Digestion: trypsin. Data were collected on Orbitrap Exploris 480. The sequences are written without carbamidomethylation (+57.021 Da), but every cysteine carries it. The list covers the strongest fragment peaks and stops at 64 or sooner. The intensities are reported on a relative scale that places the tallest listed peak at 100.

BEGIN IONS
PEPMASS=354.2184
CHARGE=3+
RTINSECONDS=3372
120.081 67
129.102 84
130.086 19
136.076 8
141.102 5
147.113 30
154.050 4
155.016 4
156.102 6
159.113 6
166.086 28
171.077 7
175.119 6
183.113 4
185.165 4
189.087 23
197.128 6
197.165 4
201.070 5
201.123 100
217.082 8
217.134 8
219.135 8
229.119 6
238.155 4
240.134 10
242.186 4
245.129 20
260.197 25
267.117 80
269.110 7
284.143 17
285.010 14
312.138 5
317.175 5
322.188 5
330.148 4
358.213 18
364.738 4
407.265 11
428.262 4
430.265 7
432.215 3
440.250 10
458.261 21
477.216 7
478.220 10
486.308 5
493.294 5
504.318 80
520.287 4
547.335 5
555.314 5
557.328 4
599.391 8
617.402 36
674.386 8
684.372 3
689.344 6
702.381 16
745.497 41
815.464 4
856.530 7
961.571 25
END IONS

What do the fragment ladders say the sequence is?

The precursor's neutral mass is 1059.633 Da, given m/z 354.2184 and charge 3+.

We read the y series from the C-terminus, starting from water plus a proton (19.018):
y1 147.113: +128.095 = K
y2 260.197: +113.084 = L/I
y3 407.265: +147.068 = F
y4 504.318: +97.053 = P
y5 617.402: +113.084 = L/I
y6 745.497: +128.095 = K
y8 961.571: +216.074 = a gap that may be D + T, or E + S (this step gives no order)
From the last y ion to the intact peptide (MH+): 99.07 = V

Combined: V<216.074>KLPFLK. These steps give only the mass of each gap. L is written for L/I.

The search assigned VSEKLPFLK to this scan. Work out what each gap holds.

SE weighs 216.075, for the gap of 216.074.
Its calculated mass is 1059.633 Da, and the precursor gives 1059.633.

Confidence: confident
Explained peaks:
mz,ion
147.113,y(1)
260.197,y(2)
407.265,y(3)
504.318,y(4)
617.402,y(5)
745.497,y(6)
961.571,y(8)
557.328,b(5)
129.102,y(1)-18
130.086,y(1)-17
242.186,y(2)-18
486.308,y(4)-18
364.738,y(6)-17^2+
856.530,y(7)-18
159.113,a(2)
358.213,int LPF
458.261,int SEKL
120.081,imm F